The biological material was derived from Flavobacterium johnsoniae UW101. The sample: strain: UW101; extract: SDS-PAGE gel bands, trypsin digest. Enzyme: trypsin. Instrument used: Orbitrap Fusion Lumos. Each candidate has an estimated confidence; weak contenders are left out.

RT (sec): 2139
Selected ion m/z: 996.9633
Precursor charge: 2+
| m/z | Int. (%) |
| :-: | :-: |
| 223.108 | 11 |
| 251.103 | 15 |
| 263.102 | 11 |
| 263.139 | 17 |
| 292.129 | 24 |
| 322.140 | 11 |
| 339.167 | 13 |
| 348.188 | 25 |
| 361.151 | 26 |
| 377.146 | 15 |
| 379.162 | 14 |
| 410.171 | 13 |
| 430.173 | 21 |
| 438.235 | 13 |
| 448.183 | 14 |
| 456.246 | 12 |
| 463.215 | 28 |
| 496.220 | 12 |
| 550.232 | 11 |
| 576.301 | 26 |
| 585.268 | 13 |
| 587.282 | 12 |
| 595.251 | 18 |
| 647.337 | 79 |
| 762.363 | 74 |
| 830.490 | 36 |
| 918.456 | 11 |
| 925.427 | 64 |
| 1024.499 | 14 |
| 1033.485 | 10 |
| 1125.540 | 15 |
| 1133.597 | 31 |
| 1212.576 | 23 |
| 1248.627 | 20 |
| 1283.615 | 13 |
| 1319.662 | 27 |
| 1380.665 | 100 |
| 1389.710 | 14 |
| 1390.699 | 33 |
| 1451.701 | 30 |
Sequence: SGFSYAPASTVYN(deam)AIDSNK (99%)
Elemental formula: C88H129N21O32 | Monoisotopic mass: 1991.9113 Da | Error: +0.4 ppm | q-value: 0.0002 | Observed mass: 1991.912 Da
Assigned peaks: 223.108: int SY-CO, 251.103: int SY, 263.139: int VY, 292.129: b(3), 322.140: int SYA, 348.188: y(3), 361.151: b(4)-H2O, 379.162: b(4), 456.246: int PASTV, 463.215: y(4), 576.301: y(5), 595.251: b(6)-H2O, 647.337: y(6), 762.363: y(7), 925.427: y(8), 1024.499: y(9), 1125.540: y(10), 1212.576: y(11), 1283.615: y(12), 1380.665: y(13), 1451.701: y(14)